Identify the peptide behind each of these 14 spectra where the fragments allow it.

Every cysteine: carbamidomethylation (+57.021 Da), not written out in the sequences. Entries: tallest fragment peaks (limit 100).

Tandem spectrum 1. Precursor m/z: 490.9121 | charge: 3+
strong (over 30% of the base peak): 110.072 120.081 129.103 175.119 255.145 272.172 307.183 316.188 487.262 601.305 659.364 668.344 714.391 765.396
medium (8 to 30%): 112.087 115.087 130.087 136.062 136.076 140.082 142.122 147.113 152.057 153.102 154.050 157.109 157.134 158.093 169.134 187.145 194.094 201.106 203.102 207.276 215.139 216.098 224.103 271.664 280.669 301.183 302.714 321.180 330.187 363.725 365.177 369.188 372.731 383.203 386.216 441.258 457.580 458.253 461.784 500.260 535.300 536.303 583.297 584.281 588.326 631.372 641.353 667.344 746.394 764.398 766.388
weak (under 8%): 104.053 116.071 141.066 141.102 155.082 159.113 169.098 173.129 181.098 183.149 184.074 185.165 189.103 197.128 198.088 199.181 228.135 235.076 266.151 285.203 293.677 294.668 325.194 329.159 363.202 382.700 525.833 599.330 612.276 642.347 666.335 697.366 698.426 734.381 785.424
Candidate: RKS(+79.97)SFAINTNPR
Confidence: 50%
Not ruled out: RKSS(+79.97)FAINTNPR 45%
These differ only in where the modification sits.
Annotation (first sequence): 112.087: imm(R-17), 120.081: imm(F), 157.109: y1-18, 158.093: y1-17, 175.119: y1, 255.145: y2-17, 272.172: y2, 285.203: b2, 294.668: b5-98(2+), 330.187: b6-98(2+), 369.188: y3-17, 386.216: y3, 441.258: b4-98, 458.253: p-98(3+), 487.262: y4, 583.297: y5-18, 584.281: y5-17, 588.326: b5-98, 601.305: y5, 659.364: b6-98, 697.366: y6-17, 714.391: y6, 785.424: y7

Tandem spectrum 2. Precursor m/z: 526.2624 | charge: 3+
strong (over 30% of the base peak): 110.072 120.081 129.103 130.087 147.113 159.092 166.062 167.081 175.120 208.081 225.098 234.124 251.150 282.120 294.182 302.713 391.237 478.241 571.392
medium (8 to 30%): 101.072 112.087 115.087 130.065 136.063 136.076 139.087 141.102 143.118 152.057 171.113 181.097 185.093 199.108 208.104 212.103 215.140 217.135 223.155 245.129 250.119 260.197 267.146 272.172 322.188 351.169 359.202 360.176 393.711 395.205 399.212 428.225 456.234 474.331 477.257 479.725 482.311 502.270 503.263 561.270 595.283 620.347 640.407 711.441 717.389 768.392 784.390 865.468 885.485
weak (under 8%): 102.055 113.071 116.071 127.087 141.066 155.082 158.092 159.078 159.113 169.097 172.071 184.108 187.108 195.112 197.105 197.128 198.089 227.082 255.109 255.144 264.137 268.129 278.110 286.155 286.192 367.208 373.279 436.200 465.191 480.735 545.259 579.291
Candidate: SHGITTGNAS(+79.97)PTLIK
Confidence: 95%
Share of listed intensity explained: 34% | Bond coverage: 8 of 14
Annotation: 110.072: imm(H), 129.103: y1-18, 130.087: y1-17, 147.113: y1, 197.105: a2, 225.098: b2, 260.197: y2, 282.120: b3, 286.192: y5(2+), 367.208: a4, 373.279: y3, 395.205: b4, 474.331: y4, 478.241: b5-18, 579.291: b6-18, 640.407: y6-98, 711.441: y7-98

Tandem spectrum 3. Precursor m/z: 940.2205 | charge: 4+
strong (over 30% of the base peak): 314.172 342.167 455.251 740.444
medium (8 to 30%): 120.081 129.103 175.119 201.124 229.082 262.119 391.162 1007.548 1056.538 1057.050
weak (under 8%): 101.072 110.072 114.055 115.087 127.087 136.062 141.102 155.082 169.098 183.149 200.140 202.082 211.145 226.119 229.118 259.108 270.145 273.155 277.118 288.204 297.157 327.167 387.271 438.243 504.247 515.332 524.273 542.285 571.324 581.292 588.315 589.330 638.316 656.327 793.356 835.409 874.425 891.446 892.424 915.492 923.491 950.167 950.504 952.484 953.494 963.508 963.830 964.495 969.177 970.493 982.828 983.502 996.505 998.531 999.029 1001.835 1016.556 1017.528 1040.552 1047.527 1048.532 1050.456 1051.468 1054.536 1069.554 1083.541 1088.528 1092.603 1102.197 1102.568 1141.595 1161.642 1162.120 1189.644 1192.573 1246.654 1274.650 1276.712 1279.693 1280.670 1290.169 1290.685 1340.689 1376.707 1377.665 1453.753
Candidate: (+42.01)-ADLLSGGVGPATSNGHAVPSPRPTVPSQTGS(+79.97)PQQVIR
Confidence: 75%
Not ruled out: (+42.01)-ADLLSGGVGPATSNGHAVPSPRPTVPSQT(+79.97)GSPQQVIR 10%; (+42.01)-ADLLSGGVGPATSNGHAVPSPRPTVPS(+79.97)QTGSPQQVIR 5%
These differ only in where the modification sits.
Annotation (first sequence): 101.072: imm(Q), 110.072: imm(H), 114.055: b1, 127.087: GP-28 internal, 141.102: PA-28 internal, 155.082: GP internal, 169.098: PA internal, 175.119: y1, 201.124: LS internal, 202.082: SN internal, 226.119: PQ internal, 229.082: b2, 229.118: DL internal, 270.145: PAT internal, 288.204: y2, 314.172: a3, 327.167: GPAT internal, 342.167: b3, 387.271: y3, 455.251: b4, 515.332: y4, 524.273: b5-18, 542.285: b5, 581.292: b6-18, 638.316: b7-18, 656.327: b7, 740.444: y6, 982.828: y28(3+), 1001.835: y29(3+), 1007.548: y19-98(2+), 1047.527: y19-18(2+), 1056.538: y19(2+), 1092.603: y21-98(2+), 1189.644: y23-98(2+), 1246.654: y24-98(2+), 1274.650: b27-17(2+), 1290.169: y25-98(2+), 1377.665: y12

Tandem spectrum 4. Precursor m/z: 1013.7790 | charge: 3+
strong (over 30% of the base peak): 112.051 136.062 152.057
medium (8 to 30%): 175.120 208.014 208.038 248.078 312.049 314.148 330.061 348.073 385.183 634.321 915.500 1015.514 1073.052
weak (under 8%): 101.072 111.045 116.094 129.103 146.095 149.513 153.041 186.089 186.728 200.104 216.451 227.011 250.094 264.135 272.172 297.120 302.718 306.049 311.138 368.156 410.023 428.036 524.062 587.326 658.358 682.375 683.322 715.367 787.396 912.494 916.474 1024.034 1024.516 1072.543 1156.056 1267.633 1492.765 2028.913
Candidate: NAQAIQQAAGNSS(+79.97)QPQPADS(+79.97)KEAAQAAAR
Confidence: 45%
Not ruled out: NAQAIQQAAGNS(+79.97)SQPQPADS(+79.97)KEAAQAAAR 45%
These differ only in where the modification sits.
Annotation (first sequence): 101.072: imm(Q), 175.120: y1, 186.089: b2, 297.120: b3-17, 314.148: b3, 368.156: b4-17, 385.183: b4, 587.326: y6, 634.321: y13-98(2+), 658.358: y7, 683.322: y13(2+), 787.396: y8, 915.500: y9, 1267.633: y13-98, 1492.765: y15-98

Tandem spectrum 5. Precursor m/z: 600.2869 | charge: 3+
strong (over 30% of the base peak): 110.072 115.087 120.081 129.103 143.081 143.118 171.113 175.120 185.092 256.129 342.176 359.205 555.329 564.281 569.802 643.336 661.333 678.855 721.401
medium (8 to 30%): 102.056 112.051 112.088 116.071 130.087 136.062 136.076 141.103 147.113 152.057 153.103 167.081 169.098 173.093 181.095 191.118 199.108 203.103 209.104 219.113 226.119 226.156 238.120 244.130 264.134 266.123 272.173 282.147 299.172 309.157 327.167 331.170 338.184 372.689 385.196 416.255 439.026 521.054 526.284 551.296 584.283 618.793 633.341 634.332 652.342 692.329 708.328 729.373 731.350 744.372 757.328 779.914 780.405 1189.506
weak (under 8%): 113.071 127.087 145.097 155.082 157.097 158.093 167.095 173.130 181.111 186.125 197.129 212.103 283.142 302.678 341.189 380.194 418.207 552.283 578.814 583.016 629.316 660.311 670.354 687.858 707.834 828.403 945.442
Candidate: AATTAFSSSRPS(+79.97)PVPSR
Confidence: 98%
Share of listed intensity explained: 39% | Bond coverage: 7 of 16
Annotation: 112.088: imm(R-17), 115.087: a2, 120.081: imm(F), 143.081: b2, 158.093: y1-17, 175.120: y1, 226.119: b3-18, 244.130: b3, 327.167: b4-18, 342.176: y3-17, 359.205: y3, 418.207: SSSR internal, 526.284: y10-98(2+), 555.329: y5, 569.802: y11-98(2+), 618.793: y11(2+), 643.336: y12-98(2+), 678.855: y13-98(2+), 692.329: y12(2+), 721.401: y7-98, 779.914: y15-98(2+)

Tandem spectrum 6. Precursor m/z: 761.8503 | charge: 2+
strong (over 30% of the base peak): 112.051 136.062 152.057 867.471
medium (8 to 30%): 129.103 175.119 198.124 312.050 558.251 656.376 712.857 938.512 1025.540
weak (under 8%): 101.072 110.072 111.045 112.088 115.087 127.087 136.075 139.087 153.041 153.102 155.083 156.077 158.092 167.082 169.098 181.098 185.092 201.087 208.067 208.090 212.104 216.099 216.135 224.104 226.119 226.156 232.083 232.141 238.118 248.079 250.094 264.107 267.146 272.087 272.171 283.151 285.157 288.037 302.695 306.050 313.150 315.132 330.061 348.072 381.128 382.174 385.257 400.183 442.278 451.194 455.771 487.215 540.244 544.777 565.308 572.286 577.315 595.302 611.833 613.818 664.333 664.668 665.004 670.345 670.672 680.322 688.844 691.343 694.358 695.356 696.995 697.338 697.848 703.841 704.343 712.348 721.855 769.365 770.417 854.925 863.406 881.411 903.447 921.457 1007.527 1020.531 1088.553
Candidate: SDS(+79.97)KSAPNPSSPIR
Confidence: 60%
Not ruled out: S(+79.97)DSKSAPNPSSPIR 40%
These differ only in where the modification sits.
Annotation (first sequence): 112.088: imm(R-17), 158.092: y1-17, 175.119: y1, 272.087: b3-98, 385.257: y3, 400.183: b4-98, 487.215: b5-98, 558.251: b6-98, 577.315: y11(2+), 611.833: y12-98(2+), 656.376: y6, 712.857: p-98(2+), 770.417: y7, 867.471: y8, 938.512: y9, 1007.527: y10-18, 1025.540: y10

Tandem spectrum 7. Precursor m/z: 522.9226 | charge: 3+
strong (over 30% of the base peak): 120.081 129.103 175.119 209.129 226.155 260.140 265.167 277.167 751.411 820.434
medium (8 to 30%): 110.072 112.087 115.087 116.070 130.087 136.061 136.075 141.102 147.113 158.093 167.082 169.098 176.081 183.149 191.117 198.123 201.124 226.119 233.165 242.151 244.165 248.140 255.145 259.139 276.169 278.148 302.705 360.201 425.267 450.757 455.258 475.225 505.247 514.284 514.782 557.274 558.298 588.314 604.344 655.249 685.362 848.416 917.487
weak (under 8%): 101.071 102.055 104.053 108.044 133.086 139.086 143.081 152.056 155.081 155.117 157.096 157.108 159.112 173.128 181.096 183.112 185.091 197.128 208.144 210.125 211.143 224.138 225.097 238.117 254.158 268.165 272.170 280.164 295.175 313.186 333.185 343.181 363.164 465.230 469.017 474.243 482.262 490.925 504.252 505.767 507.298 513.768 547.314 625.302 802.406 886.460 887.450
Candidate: KSSGELT(+79.97)VPLDNAR
Confidence: 45%
Not ruled out: KS(+79.97)SGELTVPLDNAR 25%; KSS(+79.97)GELTVPLDNAR 20%
These differ only in where the modification sits.
Annotation (first sequence): 102.055: imm(E), 112.087: imm(R-17), 143.081: b3-18(2+), 157.108: y1-18, 158.093: y1-17, 175.119: y1, 198.123: b2-18, 238.117: y4(2+), 343.181: y6(2+), 360.201: y3, 475.225: y4, 588.314: y5, 685.362: y6

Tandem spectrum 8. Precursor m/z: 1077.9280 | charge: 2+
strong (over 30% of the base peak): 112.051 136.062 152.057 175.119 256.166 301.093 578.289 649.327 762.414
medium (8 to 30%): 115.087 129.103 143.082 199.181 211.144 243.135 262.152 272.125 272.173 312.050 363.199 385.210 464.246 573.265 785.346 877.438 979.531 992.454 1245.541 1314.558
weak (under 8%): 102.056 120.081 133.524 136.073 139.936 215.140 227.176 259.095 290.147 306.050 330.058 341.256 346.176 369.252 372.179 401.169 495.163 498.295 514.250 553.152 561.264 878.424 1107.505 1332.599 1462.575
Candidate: AAIIEES(+79.97)SS(+79.97)DDDIANTTSR
Confidence: 45%
Not ruled out: AAIIEES(+79.97)S(+79.97)SDDDIANTTSR 35%; AAIIEESS(+79.97)S(+79.97)DDDIANTTSR 20%
These differ only in where the modification sits.
Annotation (first sequence): 102.056: imm(E), 115.087: a2, 143.082: b2, 175.119: y1, 199.181: II-28 internal, 215.140: IE-28 internal, 227.176: II internal, 243.135: IE internal, 256.166: b3, 259.095: EE internal, 262.152: y2, 341.256: a4, 346.176: y3-17, 363.199: y3, 369.252: b4, 372.179: IEE internal, 464.246: y4, 498.295: b5, 561.264: y5-17, 578.289: y5, 649.327: y6, 762.414: y7, 877.438: y8, 992.454: y9, 1107.505: y10

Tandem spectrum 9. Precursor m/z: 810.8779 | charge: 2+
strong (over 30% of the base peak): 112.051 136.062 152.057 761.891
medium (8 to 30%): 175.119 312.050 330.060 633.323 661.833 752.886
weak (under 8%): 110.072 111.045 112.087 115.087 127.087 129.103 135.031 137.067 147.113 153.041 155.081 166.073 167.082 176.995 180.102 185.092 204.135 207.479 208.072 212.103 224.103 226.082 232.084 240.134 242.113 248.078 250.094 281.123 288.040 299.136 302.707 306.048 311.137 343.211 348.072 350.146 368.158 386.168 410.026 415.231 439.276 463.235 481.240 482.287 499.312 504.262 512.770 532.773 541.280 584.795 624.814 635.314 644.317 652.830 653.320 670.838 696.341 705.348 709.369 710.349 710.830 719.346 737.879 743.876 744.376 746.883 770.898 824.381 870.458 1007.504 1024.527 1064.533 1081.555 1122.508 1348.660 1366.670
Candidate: LSGPSGPGGSSAS(+79.97)PARR
Confidence: 85%
Not ruled out: LSGPSGPGGSS(+79.97)ASPARR 10%
These differ only in where the modification sits.
Share of listed intensity explained: 37% | Bond coverage: 5 of 16 | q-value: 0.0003
Annotation (first sequence): 112.087: imm(R-17), 175.119: y1, 212.103: GPG internal, 224.103: SGP-18 internal, 240.134: b3-18, 242.113: SGP internal, 299.136: GPSG internal, 386.168: PGGSS internal, 481.240: b6-18, 482.287: y4-17, 499.312: y4, 512.770: y11-98(2+), 541.280: y12-98(2+), 584.795: y13-98(2+), 633.323: y14-98(2+), 635.314: b8-18, 661.833: y15-98(2+), 705.348: y16-98(2+), 710.349: b9, 761.891: p-98(2+), 824.381: y7, 870.458: y9-98, 1024.527: y11-98, 1081.555: y12-98, 1122.508: y11, 1348.660: b16-98

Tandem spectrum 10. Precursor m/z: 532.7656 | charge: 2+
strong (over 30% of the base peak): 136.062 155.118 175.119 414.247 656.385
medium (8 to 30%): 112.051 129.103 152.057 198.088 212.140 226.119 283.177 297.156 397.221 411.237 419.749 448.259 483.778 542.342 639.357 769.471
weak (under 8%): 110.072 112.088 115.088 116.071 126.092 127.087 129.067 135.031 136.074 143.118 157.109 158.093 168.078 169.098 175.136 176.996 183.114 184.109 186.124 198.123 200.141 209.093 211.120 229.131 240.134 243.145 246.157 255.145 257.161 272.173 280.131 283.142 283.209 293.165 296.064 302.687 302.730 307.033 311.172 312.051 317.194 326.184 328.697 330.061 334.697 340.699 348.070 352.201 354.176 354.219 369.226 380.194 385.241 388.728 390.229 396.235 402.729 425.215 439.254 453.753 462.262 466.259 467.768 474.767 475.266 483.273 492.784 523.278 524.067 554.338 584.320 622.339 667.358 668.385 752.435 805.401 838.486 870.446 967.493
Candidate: AGS(+79.97)INKPAAR
Confidence: 99%
Share of listed intensity explained: 53% | Bond coverage: 8 of 9 | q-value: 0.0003
Annotation: 112.088: imm(R-17), 129.067: b2, 157.109: y1-18, 158.093: y1-17, 169.098: PA internal, 175.119: y1, 198.088: b3-98, 229.131: y2-17, 240.134: PAA internal, 243.145: NK internal, 246.157: y2, 296.064: b3, 311.172: b4-98, 317.194: y3, 328.697: y6(2+), 385.241: y7(2+), 396.235: y4-18, 397.221: y4-17, 411.237: NKPA internal, 414.247: y4, 419.749: y8-98(2+), 425.215: b5-98, 448.259: y9-98(2+), 483.778: p-98(2+), 542.342: y5, 639.357: y6-17, 656.385: y6, 769.471: y7, 838.486: y8-98

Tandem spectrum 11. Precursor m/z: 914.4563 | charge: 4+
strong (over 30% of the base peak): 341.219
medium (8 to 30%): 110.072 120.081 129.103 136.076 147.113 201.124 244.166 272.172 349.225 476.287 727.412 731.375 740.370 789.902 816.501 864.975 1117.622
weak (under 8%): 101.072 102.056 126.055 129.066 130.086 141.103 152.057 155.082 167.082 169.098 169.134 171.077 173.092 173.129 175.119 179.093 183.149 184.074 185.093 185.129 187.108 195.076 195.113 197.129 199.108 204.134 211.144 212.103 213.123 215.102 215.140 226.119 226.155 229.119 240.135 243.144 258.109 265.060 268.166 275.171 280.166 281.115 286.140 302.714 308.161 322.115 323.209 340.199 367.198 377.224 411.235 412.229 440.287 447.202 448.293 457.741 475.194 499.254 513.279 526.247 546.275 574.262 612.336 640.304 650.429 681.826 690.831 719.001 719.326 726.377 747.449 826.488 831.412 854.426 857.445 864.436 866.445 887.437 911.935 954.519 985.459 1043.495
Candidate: APNKPEGHYGIDTVVEDM(+15.99)NATSIATLPS(+79.97)PIVPPK
Confidence: 85%
Not ruled out: none of these 15%
Share of listed intensity explained: 48% | Bond coverage: 18 of 33 | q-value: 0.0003
Annotation: 102.056: imm(E), 110.072: imm(H), 129.103: y1-18, 130.086: y1-17, 136.076: imm(Y), 141.103: a2, 147.113: y1, 169.098: b2, 226.155: y2-18, 244.166: y2, 286.140: GID internal, 323.209: y3-18, 340.199: PNK internal, 341.219: y3, 411.235: b4, 440.287: y4, 457.741: y8(2+), 475.194: LPS(+79.97)P internal, 526.247: b10(2+), 574.262: PS(+79.97)PIV internal, 640.304: b12(2+), 650.429: y6, 681.826: b13-18(2+), 690.831: b13(2+), 719.001: b20(3+), 740.370: b14(2+), 789.902: b15(2+), 816.501: y8-98, 831.412: b8, 854.426: b16(2+), 911.935: b17(2+), 985.459: b18(2+)

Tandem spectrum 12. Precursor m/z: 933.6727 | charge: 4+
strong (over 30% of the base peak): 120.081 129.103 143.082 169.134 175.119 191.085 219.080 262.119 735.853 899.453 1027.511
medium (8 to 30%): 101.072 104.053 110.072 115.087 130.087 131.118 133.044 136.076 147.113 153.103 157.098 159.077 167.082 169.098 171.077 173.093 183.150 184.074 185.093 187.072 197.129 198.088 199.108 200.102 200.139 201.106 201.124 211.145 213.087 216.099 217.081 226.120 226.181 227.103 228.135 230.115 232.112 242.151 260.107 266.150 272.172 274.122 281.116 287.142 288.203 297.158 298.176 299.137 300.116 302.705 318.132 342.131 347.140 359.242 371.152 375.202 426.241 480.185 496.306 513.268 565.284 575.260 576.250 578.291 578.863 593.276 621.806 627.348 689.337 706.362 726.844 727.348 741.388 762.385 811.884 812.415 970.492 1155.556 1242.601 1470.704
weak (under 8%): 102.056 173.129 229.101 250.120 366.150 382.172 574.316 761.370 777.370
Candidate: SMFNLLCVSETAQS(+79.97)PVTGASTPMSQGASANMHALR
Confidence: 40%
Not ruled out: SMFNLLCVSETAQSPVTGAST(+79.97)PMSQGASANMHALR 30%; SMFNLLCVS(+79.97)ETAQSPVTGASTPMSQGASANMHALR 15%; SMFNLLCVSET(+79.97)AQSPVTGASTPMSQGASANMHALR 5%
These differ only in where the modification sits.
Annotation (first sequence): 101.072: imm(Q), 102.056: imm(E), 104.053: imm(M), 110.072: imm(H), 120.081: imm(F), 133.044: imm(C(cam)), 159.077: TG internal, 169.134: PV-28 internal, 173.093: TA internal, 173.129: VT-28 internal, 175.119: y1, 191.085: a2, 197.129: PV internal, 198.088: SQ-18 internal, 199.108: TP internal, 200.102: AQ internal, 200.139: NL-28 internal, 201.106: PM-28 internal, 201.124: VT internal, 216.099: SQ internal, 217.081: SE internal, 219.080: b2, 228.135: NL internal, 229.101: PM internal, 230.115: TGA internal, 232.112: CV-28 internal, 260.107: CV internal, 262.119: FN internal, 274.122: LC internal, 288.203: y2, 298.176: PVT internal, 318.132: SET internal, 347.140: CVS internal, 359.242: y3, 366.150: b3, 375.202: FNL internal, 480.185: b4, 496.306: y4, 513.268: PVTGAS internal, 565.284: a5, 575.260: b5-18, 576.250: b5-17, 578.291: y11(2+), 593.276: b5, 621.806: y12(2+), 627.348: y5, 689.337: b6-17, 706.362: b6, 726.844: y14-18(2+), 727.348: y14-17(2+), 735.853: y14(2+), 741.388: y6, 777.370: y15-18(2+), 812.415: y7, 899.453: y8, 970.492: y9, 1027.511: y10, 1155.556: y11, 1242.601: y12, 1470.704: y14

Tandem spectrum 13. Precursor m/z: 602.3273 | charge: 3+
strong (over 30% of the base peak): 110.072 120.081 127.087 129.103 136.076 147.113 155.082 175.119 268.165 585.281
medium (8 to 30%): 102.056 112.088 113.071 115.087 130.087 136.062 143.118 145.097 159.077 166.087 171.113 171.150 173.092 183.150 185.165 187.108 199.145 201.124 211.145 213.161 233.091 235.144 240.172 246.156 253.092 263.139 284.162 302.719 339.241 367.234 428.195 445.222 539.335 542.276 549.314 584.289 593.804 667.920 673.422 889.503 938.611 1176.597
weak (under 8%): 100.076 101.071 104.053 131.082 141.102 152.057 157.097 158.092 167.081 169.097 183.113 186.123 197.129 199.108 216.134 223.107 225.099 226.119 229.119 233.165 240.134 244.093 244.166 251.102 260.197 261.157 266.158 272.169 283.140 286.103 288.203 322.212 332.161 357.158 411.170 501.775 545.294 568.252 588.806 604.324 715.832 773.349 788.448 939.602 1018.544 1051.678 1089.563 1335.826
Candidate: GPLVVYSAETDGKDLIK
Confidence: 99%
Share of listed intensity explained: 36% | Bond coverage: 11 of 16 | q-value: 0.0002
Annotation: 102.056: imm(E), 127.087: a2, 129.103: y1-18, 130.087: y1-17, 136.076: imm(Y), 147.113: y1, 155.082: b2, 240.172: a3, 260.197: y2, 268.165: b3, 339.241: a4, 367.234: b4, 545.294: y10(2+), 588.806: y11(2+), 673.422: y6, 788.448: y7, 889.503: y8, 1018.544: y9, 1089.563: y10, 1176.597: y11

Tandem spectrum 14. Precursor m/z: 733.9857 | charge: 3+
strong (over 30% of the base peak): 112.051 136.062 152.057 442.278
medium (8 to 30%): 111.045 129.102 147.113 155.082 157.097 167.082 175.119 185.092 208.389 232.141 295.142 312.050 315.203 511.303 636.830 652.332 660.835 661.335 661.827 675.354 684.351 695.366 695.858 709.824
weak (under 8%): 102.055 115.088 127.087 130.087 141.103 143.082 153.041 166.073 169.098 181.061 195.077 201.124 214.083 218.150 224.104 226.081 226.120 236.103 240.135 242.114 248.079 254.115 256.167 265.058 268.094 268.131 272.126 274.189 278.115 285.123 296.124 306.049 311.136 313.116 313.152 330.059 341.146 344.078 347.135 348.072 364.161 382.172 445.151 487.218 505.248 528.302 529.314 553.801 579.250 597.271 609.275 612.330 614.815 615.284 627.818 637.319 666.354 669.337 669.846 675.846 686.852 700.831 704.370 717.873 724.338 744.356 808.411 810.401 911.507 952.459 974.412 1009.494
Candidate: AGPSSSGAPS(+79.97)PTNGGSAKS(+79.97)PLGR
Confidence: 95%
Share of listed intensity explained: 17% | Bond coverage: 11 of 22 | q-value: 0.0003
Annotation: 175.119: y1, 226.120: b3, 232.141: y2, 295.142: b4-18, 313.152: b4, 382.172: b5-18, 442.278: y4, 487.218: b6, 505.248: y10(2+), 511.303: y5-98, 597.271: b8-18, 609.275: y5, 612.330: y13-98(2+), 615.284: b8, 744.356: y15-98(2+), 808.411: y7, 911.507: y10-98, 952.459: y9, 1009.494: y10

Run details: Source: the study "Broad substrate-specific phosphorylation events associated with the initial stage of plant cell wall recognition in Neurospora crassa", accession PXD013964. The material is from Neurospora crassa. Protein digestion was performed with trypsin. MS/MS acquired on Q Exactive.